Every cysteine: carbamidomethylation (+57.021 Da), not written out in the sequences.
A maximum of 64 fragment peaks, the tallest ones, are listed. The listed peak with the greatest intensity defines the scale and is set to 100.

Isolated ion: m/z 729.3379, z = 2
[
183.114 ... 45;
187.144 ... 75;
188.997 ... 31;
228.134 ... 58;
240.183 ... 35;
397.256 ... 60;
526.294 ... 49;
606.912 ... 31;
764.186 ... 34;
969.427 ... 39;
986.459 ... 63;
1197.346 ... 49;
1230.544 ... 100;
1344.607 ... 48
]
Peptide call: INDENNTMEHIK
Match confidence: highly likely, 90%
Elemental formula: C59H96N18O23S
Precursor error: -0.3 ppm
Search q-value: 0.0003
Measured neutral mass: 1456.661 Da
Marked peaks:
- y3, 397.26
- y4, 526.29
- y8, 986.46
- y10, 1230.54
- y11, 1344.61
- b2, 228.13
- y8-17, 969.43

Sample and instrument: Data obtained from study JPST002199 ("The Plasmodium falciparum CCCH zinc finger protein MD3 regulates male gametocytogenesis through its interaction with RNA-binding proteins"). Conditions of this sample: organism: Plasmodium falciparum. Proteolysis was carried out with trypsin. MS2 fragmentation method: HCD.